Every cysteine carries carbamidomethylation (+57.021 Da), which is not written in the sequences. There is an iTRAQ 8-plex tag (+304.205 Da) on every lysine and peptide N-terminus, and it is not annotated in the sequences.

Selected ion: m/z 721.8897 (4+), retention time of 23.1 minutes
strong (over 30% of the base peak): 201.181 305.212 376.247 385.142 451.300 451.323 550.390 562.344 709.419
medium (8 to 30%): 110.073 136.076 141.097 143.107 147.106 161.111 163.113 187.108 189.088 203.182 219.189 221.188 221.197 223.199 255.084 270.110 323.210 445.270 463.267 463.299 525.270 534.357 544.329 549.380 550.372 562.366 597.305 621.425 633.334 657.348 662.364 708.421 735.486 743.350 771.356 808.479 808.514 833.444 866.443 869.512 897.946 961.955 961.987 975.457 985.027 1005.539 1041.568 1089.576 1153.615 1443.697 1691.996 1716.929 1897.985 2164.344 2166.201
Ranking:
* ASVFVNTEPMREEQVQNAVK: 0.99
Molecular formula: C111[13C]14H206N34[15N]2O39S
Precursor mass error: -2.7 ppm
Bonds covered: 10 of 19
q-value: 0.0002
Measured neutral mass: 2883.530 Da
Order not shown by the fragments: S2-V3, N6-E12, V15-N17
Peaks accounted for: 305.212 -> tag ion, 376.247 -> b1, 445.270 -> b2-H2O, 451.323 -> y1, 534.357 -> a3, 544.329 -> b3-H2O, 550.390 -> y2, 562.344 -> b3, 621.425 -> y3, 709.419 -> b4, 808.479 -> b5, 833.444 -> b12^2, 897.946 -> b13^2, 961.987 -> b14^2

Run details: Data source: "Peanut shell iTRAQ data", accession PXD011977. Sample source (organism): Arachis hypogaea. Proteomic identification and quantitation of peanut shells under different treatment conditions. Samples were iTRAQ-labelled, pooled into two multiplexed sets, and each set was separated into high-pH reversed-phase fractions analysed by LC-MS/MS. Recorded for this sample: run type: fraction series; material: shell; extract: high-pH reversed-phase peptide fraction; itraq channels: mixed treatment conditions. For digestion, trypsin was used. Recorded on TripleTOF 5600.